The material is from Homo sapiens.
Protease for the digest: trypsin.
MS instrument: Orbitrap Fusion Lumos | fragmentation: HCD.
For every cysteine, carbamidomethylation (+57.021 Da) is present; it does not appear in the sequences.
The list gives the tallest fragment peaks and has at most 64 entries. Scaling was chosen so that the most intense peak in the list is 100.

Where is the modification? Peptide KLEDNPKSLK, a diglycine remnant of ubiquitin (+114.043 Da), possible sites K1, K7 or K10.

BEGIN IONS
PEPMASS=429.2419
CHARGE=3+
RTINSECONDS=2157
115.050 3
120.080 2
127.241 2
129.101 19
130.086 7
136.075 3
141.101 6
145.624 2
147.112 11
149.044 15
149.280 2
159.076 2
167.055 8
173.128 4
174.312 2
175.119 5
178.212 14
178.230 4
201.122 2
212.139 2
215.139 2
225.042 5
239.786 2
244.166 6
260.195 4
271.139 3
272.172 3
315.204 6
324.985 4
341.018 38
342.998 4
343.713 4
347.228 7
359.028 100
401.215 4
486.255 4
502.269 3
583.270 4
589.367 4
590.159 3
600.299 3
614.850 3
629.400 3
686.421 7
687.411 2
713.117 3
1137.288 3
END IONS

The site is K7, that is, KLEDNPK[+114.0429]SLK. Ion evidence (y1 at 147.112, y2 at 260.195 and y3 at 347.228) fits K7, not K10. Modification at K7 explains b4 at 486.255 and y4 at 589.367; modification at K1 does not.

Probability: 99%
Peak annotations: 147.112 y1 +K | 260.195 y2 +L | 347.228 y3 +S | 589.367 y4 +K[+114.0429] | 686.421 y5 +P | 343.713 y5^2+ | 486.255 b4 | 600.299 b5 +N | 129.101 y1-H2O | 130.086 y1-NH3 | 583.270 b5-NH3